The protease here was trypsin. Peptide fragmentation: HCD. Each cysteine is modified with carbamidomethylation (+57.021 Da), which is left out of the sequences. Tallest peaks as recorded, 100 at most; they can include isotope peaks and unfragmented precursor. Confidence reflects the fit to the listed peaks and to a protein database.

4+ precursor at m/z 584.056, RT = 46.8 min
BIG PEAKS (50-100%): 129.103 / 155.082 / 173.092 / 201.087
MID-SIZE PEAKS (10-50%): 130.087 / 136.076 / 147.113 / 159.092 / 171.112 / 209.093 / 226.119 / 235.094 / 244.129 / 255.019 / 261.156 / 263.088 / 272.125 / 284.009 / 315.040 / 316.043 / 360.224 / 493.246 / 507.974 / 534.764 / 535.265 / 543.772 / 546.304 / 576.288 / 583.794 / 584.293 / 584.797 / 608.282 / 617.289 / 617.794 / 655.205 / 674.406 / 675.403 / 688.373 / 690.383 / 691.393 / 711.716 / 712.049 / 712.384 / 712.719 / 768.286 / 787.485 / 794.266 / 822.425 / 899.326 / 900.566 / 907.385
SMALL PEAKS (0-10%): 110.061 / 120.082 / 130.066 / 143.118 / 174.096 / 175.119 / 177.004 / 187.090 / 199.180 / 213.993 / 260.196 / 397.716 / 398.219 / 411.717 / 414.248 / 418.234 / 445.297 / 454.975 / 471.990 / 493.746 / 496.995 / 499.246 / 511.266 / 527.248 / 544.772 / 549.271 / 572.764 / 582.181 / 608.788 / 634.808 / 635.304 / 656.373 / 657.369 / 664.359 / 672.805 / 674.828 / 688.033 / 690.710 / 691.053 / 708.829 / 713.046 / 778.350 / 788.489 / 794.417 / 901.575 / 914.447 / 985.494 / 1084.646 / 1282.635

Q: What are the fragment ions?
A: y(1) +K = 147.113; y(2) +N = 261.156; y(3) +V = 360.224; y(4) +W = 546.304; y(5) +K = 674.406; y(6) +I = 787.485; y(7) +L = 900.566; y(16)+++ = 664.359; y(17)+++ +A = 688.033; y(18)+++ +A = 711.716; b(2) +AE = 201.087; b(3) +A = 272.125; y(1)-H2O = 129.103; y(1)-NH3 = 130.087; y(5)-NH3 = 657.369; y(9)-CH4SO = 1084.646; b(12)-H2O++ = 634.808; a(2) = 173.092; a(3) = 244.129; internal KWV = 414.248; imm. Y = 136.076; imm. W = 159.092; a(2) isotope = 174.096; b(12)-H2O++ isotope = 635.304; y(17)+++ isotope = 688.373; y(18)+++ isotope = 712.049; y(18)+++ 2nd isotope = 712.384; y(18)+++ 3rd isotope = 712.719; y(6) isotope = 788.489; y(7) isotope = 901.575

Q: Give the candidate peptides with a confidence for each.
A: AEAAGHRDTLYTM[Oxidation]LIKWVNK
Confidence: very strong
Lower-ranked matches: n/a

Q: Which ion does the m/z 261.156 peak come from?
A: Ion: y(2). m/z: 261.156. Corresponds to the last 2 residues (NK), charge 1+.

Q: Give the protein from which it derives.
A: Tumor necrosis factor receptor superfamily member 10B (TNFRSF10B, O14763), residues 373 to 392.

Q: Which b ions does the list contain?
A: b2 and b3.

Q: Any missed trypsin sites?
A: Uncut after R7 and K16; total 2.